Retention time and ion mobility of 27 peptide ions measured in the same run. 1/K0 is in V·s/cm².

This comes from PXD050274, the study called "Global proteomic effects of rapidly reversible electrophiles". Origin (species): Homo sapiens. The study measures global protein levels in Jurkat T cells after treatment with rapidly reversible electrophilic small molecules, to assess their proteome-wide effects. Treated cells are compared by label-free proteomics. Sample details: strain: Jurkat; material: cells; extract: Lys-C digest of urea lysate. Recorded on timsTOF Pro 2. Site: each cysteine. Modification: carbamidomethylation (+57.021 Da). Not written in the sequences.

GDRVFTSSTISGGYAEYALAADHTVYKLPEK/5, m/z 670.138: 36.3 min, 1/K0 0.912
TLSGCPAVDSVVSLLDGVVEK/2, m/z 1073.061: 54.3 min, 1/K0 1.231
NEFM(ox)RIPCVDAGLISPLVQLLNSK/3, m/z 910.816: 51.5 min, 1/K0 0.976
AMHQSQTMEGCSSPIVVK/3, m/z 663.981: 24.2 min, 1/K0 0.842
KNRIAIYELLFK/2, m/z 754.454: 38.1 min, 1/K0 0.987
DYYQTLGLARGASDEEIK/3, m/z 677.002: 33.0 min, 1/K0 0.951
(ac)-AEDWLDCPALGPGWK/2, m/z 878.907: 48.5 min, 1/K0 1.065
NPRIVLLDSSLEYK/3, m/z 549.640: 34.9 min, 1/K0 0.803
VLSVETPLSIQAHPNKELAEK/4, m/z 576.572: 30.9 min, 1/K0 0.835
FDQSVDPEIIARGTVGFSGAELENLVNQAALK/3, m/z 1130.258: 50.3 min, 1/K0 1.084
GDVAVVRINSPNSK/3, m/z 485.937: 23.3 min, 1/K0 0.740
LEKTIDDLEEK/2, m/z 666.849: 23.4 min, 1/K0 0.959
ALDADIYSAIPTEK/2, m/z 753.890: 35.8 min, 1/K0 0.996
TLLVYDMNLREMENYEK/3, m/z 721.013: 39.2 min, 1/K0 0.906
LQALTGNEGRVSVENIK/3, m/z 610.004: 27.7 min, 1/K0 0.854
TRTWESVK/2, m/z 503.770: 18.3 min, 1/K0 0.824
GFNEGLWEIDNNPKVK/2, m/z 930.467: 33.9 min, 1/K0 1.119
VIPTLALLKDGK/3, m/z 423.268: 35.5 min, 1/K0 0.733
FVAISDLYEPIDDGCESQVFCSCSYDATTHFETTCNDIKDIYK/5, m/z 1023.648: 43.7 min, 1/K0 1.119
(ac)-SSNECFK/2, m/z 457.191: 20.2 min, 1/K0 0.770
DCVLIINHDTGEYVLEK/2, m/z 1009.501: 34.3 min, 1/K0 1.181
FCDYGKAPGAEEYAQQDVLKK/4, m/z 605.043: 27.0 min, 1/K0 0.880
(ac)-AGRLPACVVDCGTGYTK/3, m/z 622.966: 32.0 min, 1/K0 0.854
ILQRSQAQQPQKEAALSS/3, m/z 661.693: 19.7 min, 1/K0 0.814
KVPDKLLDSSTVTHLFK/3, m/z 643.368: 33.3 min, 1/K0 0.914
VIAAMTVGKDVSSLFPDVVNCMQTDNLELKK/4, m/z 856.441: 46.0 min, 1/K0 1.037
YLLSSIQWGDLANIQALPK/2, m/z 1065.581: 49.3 min, 1/K0 1.163